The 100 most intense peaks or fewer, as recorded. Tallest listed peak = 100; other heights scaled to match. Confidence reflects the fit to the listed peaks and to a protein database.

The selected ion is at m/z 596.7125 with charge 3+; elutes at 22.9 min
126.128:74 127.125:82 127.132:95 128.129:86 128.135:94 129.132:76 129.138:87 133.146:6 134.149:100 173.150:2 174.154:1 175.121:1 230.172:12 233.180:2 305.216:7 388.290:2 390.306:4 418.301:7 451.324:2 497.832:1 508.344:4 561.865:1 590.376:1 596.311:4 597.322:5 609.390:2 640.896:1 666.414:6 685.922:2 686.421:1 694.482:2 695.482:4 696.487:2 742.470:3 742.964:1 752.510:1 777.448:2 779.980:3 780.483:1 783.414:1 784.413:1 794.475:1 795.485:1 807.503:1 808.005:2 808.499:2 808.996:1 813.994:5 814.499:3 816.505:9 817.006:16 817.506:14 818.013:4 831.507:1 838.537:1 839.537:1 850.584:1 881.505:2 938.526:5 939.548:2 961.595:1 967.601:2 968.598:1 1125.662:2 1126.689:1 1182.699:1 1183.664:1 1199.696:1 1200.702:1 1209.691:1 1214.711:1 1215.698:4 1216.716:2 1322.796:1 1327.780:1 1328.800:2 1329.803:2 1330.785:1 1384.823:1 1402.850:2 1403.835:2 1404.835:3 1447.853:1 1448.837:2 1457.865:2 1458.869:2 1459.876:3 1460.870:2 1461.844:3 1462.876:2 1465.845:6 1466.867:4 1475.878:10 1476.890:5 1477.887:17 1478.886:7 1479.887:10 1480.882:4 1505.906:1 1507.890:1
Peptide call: (+304.21)-LK(+304.21)GSQGTGK(+304.21) (high, 99%)
Modified residues: a TMTpro tag on the N-terminus, a TMTpro tag on K2 and a TMTpro tag on K9 | Theoretical neutral mass: 1787.1087 Da | Precursor error: +3.9 ppm | Share of listed intensity explained: 77% | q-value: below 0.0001 | Protein match: ATP-dependent 6-phosphofructokinase, platelet type (Pfkp, Q9WUA3) | Organism: Mus musculus | Residues whose order the peaks leave open: none
Ion assignments: reporter ion = 134.149, reporter ion = 127.132, reporter ion = 128.135, reporter ion = 129.138, reporter ion = 128.129, reporter ion = 127.125, reporter ion = 129.132, reporter ion = 126.128, intact tag = 305.216, b1 = 418.301, reporter ion = 133.146, y4 = 666.414, y7 = 938.526, y2 = 508.344, a1 = 390.306, y8(2+) = 685.922, y6 = 881.505, y3 = 609.390, y1 = 451.324, y5-NH3 = 777.448, y5 = 794.475, b5(2+) = 561.865, y8(2+) isotope = 686.421, y5 isotope = 795.485, b6(2+) = 590.376, b7(2+) = 640.896, b4(2+) = 497.832

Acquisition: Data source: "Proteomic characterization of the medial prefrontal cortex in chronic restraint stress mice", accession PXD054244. Sample organism: Mus musculus. The sample: material: medial prefrontal cortex. Peptides were generated by digestion with trypsin. MS instrument: Orbitrap Fusion Lumos.